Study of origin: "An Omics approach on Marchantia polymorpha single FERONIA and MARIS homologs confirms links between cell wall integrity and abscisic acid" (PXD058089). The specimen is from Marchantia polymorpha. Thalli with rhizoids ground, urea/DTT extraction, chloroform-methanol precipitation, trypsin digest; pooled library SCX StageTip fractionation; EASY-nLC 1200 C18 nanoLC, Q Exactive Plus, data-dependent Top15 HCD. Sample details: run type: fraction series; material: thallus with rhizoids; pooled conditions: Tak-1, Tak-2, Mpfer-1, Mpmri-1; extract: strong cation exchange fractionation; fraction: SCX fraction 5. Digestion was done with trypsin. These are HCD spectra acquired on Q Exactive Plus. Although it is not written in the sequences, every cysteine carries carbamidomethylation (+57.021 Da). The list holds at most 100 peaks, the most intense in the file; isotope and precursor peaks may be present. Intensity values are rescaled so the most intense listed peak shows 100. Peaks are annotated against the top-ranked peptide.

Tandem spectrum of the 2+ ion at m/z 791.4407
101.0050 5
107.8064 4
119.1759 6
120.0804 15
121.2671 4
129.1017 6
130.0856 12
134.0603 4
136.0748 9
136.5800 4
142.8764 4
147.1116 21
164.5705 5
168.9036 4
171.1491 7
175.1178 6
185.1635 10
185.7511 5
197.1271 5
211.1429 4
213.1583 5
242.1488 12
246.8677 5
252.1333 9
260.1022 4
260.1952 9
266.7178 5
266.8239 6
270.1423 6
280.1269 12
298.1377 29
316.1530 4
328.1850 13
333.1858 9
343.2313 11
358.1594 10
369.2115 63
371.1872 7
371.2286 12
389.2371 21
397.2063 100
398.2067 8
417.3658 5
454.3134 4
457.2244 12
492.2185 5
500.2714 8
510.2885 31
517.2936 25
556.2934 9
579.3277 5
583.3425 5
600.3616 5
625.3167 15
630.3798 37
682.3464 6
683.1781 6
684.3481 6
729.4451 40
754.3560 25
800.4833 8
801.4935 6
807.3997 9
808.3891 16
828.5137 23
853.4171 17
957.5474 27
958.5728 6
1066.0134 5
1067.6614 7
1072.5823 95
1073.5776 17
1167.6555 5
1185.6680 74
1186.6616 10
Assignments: y1-H2O (129.10); y1-NH3 (130.09); y1 (147.11); int(VL-CO) (185.16); int(VL) (213.16); int(LQ) (242.15); y2 (260.20); a3 (270.14); b3-H2O (280.13); b3 (298.14); int(VLD) (328.19); int(LDE) (358.16); a4 (369.21); int(LQE) (371.19); y3-H2O (371.23); y3 (389.24); b4 (397.21); b4 iso1 (398.21); int(VLDE) (457.22); y4-NH3 (500.27); b5 (510.29); y4 (517.29); b6 (625.32); y5 (630.38); y6 (729.45); b7 (754.36); y7 (828.51); b8 (853.42); y8 (957.55); y9 (1072.58); y9 iso1 (1073.58); y10-H2O (1167.66); y10 (1185.67); y10 iso1 (1186.66)
Plausible peptides:
  (-17.03)-QSVVLDEVVLQELK (0.99)
Modified residues: cyclisation to pyroglutamate on the N-terminus; Chemical formula: C71H120N16O24; Calculated mass: 1580.8661 Da; Precursor mass error: +0.4 ppm; Matched intensity: 76%; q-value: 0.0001; Order not shown by the fragments: Q1-V3